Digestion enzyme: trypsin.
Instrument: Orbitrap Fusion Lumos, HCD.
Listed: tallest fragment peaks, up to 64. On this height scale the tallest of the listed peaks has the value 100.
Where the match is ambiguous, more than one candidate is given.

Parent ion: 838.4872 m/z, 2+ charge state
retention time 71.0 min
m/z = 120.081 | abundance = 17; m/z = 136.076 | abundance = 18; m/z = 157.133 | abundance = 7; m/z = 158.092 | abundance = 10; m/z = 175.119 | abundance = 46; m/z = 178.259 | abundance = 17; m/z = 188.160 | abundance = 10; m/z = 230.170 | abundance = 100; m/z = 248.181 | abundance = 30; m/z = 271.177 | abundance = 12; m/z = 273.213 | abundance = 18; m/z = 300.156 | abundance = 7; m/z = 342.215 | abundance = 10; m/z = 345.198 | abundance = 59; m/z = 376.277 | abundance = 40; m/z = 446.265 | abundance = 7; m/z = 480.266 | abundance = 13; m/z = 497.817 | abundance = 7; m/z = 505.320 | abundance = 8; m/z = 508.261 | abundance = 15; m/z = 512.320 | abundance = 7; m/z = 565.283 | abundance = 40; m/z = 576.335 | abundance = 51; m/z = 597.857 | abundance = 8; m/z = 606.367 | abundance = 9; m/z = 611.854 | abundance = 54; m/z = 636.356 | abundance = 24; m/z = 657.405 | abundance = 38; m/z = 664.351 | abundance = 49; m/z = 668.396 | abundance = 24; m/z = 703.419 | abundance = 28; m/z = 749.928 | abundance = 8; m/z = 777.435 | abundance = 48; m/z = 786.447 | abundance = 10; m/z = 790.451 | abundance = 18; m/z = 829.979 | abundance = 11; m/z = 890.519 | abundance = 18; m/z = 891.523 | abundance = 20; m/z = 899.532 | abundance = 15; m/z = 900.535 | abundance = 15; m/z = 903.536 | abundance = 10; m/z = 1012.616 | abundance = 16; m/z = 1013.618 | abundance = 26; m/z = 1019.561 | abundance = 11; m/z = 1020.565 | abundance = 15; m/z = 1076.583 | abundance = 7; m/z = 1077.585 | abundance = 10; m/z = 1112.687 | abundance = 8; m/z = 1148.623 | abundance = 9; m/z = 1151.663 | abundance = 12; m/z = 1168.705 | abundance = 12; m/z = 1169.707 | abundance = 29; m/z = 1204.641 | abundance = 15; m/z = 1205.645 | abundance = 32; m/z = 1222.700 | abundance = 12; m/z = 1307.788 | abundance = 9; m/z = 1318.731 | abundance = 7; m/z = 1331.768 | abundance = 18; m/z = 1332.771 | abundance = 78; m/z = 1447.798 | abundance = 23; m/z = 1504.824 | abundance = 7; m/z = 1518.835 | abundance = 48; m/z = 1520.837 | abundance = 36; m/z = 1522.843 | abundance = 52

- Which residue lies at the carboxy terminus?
  That is arginine (R).

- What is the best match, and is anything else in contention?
  [+229.1629]-DYGVLLEGAGIALR 0.99

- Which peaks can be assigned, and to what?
  - cleaved tag, 230.17
- b1, 345.20
- b4, 664.35
- b5, 777.44
- y1, 175.12
- b3, 565.28
- y7, 657.41
- a4, 636.36
- b6 M+1, 891.52
- b6, 890.52
- Imm-Y, 136.08
- y13, 1331.77
- y10, 1012.62
- y9 M+1, 900.54
- b2, 508.26
- b10, 1204.64
- y9, 899.53
- a2, 480.27
- y12, 1168.71
- y2-17, 271.18
- b7, 1019.56
- y3-17, 342.22
- y8, 786.45
- y1-17, 158.09
- b8, 1076.58
- y5-17, 512.32
- int(LEG), 300.16

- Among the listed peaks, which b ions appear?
  b1, b2, b3, b4, b5, b6, b7, b8 and b10.